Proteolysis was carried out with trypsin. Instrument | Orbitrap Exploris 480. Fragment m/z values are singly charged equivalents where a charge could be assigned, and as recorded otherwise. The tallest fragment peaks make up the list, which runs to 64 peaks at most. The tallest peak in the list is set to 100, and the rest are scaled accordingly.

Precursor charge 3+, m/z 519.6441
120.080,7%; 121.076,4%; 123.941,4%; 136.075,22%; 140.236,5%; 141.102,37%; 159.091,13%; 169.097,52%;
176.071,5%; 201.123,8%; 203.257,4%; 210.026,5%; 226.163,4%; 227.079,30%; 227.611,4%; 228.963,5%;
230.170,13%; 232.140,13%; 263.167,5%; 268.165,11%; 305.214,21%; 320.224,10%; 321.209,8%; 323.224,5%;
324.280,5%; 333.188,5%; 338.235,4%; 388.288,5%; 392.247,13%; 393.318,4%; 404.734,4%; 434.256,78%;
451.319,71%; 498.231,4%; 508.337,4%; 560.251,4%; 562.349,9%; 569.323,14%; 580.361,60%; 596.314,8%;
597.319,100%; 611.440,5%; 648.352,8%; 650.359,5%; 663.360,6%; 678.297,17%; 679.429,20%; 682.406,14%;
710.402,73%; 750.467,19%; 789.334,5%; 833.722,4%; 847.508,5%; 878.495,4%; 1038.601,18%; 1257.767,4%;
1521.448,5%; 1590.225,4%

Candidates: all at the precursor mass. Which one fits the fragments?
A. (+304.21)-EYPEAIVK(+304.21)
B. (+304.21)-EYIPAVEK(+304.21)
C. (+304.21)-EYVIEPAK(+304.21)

(+304.21)-EYIPAVEK(+304.21), option B.

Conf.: 99%
Ion assignments:
imm(Y): 136.075
int PA-CO: 141.102
int PA: 169.097
y1²⁺: 226.163
int PAV: 268.165
tag ion: 305.214
b1: 434.256
y1: 451.319
y2-H2O: 562.349
a2: 569.323
y2: 580.361
b2: 597.319
y3: 679.429
a3: 682.406
b3: 710.402
y4: 750.467
b5: 878.495